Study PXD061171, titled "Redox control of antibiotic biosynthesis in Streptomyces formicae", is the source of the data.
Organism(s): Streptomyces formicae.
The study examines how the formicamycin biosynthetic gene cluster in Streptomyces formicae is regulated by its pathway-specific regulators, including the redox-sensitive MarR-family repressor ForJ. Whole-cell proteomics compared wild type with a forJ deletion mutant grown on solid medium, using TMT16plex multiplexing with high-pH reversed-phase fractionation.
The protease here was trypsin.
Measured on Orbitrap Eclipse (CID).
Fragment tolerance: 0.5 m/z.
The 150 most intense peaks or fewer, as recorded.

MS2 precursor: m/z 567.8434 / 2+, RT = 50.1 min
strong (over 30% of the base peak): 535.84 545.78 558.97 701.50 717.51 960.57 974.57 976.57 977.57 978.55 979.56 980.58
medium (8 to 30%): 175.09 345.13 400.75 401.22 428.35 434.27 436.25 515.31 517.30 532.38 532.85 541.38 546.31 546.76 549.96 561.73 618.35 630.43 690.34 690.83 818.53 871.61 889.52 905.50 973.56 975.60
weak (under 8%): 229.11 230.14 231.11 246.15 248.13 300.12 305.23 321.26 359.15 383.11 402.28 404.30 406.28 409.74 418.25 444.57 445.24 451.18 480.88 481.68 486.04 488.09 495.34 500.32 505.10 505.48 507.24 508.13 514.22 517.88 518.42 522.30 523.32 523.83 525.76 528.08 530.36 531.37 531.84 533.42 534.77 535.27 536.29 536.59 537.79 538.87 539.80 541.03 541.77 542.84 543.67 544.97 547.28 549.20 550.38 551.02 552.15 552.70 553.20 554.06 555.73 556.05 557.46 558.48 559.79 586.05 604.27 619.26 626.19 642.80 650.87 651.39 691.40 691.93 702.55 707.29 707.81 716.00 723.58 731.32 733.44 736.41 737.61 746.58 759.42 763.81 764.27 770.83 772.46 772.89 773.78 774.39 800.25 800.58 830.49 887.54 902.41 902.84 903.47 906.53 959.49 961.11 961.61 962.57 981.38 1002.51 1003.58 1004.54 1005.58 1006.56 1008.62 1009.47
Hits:
1) (+304.21)-EAIVTAAR (99%)
Formula: C43[13C]7H88N12[15N]2O15; Calculated mass: 1133.6729 Da; Error: -0.6 ppm; Intensity explained: 22%; Bond coverage: 7 of 7; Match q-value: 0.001; Protein match: Transcriptional regulator, TetR family (KY5_7038, A0A291QKL8); Protein's organism: Streptomyces formicae; Measured neutral mass: 1133.672 Da; Order not fixed by the main ion series: none
Ions assigned: 175.09 = y1, 246.15 = y2, 401.22 = y4-NH3, 402.28 = y4-NH3 iso1, 406.28 = a1, 418.25 = y4, 434.27 = b1, 500.32 = y5-NH3, 517.30 = y5, 558.97 = p-H2O^2+, 618.35 = b3, 619.26 = b3 iso1, 630.43 = y6, 701.50 = y7, 702.55 = y7 iso1, 717.51 = b4, 818.53 = b5, 871.61 = b6-H2O, 889.52 = b6, 960.57 = b7